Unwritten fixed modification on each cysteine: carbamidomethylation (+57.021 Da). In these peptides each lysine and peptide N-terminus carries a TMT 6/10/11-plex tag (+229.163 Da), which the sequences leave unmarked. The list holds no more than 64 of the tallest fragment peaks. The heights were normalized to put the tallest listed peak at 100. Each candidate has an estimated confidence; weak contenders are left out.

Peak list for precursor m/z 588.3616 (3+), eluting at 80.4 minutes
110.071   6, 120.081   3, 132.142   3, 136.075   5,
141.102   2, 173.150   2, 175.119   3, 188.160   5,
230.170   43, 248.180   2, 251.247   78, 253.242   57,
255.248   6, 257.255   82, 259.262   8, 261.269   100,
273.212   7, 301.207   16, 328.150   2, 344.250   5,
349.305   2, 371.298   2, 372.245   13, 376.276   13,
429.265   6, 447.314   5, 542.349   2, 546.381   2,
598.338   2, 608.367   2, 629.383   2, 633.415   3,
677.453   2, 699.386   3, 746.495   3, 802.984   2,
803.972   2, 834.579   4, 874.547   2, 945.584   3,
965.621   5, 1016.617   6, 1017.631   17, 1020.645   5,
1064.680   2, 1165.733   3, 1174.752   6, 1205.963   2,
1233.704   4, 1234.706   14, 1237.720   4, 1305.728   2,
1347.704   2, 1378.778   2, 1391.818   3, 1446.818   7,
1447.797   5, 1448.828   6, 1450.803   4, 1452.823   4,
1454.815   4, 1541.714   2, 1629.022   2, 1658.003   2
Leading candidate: AAPETVMTKK [good, 90%]
Elemental formula: C70[13C]12H142N15[15N]3O21S; Share of listed intensity explained: 19%; Cleavages seen: 7 of 9; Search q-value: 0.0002; From protein: Cytochrome-b5 reductase (MGAL_10B082588, A0A8B6CY63); Taxon: Mytilus galloprovincialis
Annotated peaks:
230.17,cleaved tag
273.21,a1
301.21,b1
344.25,a2
372.25,b2
376.28,y1
598.34,b4
699.39,b5
834.58,y3
965.62,y4
1064.68,y5
1165.73,y6
1391.82,y8

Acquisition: The biological material was derived from Mytilus galloprovincialis. Proteolytic enzyme: trypsin. Spectra from LTQ Orbitrap Elite.